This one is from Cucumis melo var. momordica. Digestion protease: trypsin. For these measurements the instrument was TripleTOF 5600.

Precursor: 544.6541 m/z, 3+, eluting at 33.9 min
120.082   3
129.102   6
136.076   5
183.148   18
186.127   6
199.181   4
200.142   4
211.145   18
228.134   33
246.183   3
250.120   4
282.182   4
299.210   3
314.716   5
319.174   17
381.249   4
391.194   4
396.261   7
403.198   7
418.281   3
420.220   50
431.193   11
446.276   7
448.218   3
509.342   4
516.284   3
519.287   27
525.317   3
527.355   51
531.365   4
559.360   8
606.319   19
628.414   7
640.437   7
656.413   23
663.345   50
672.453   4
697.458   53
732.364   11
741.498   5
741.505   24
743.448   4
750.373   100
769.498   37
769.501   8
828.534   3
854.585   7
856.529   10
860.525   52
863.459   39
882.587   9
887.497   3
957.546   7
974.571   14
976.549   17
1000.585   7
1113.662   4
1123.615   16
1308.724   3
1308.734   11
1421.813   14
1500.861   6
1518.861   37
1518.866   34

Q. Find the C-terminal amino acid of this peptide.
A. R (arginine).

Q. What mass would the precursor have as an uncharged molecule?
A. The neutral mass is 1630.940 Da, from (m/z − 1.00728) × 3.

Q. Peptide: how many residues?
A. Number of residues: 16.

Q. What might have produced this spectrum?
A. IPLGKFIISGSVTSGR [0.99]

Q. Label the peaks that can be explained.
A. 120.082 = F immonium | 183.148 = a2+ | 211.145 = b2+ | 299.210 = internal-LGK | 319.174 = y3+ | 381.249 = b4+ | 396.261 = internal-PLGK | 403.198 = y4-NH3+ | 420.220 = y4+ | 446.276 = internal-LGKF | 509.342 = b5+ | 519.287 = y5+ | 606.319 = y6+ | 656.413 = b6+ | 663.345 = y7+ | 732.364 = y8-H2O+ | 741.505 = a7+ | 750.373 = y8+ | 769.498 = b7+ | 854.585 = a8+ | 863.459 = y9+ | 882.587 = b8+ | 976.549 = y10+ | 1113.662 = b11+ | 1123.615 = y11+ | 1308.724 = y13+ | 1421.813 = y14+ | 1500.861 = y15-H2O+ | 1518.866 = y15+

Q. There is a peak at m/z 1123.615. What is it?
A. Assignment for m/z 1123.615: y11+, i.e. the last 11 residues (FIISGSVTSGR), charge 1+.

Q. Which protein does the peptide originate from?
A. 17 kDa phloem lectin Lec17-3 (E5676_scaffold313G00610, A0A5A7TVN7), residues 60 to 75.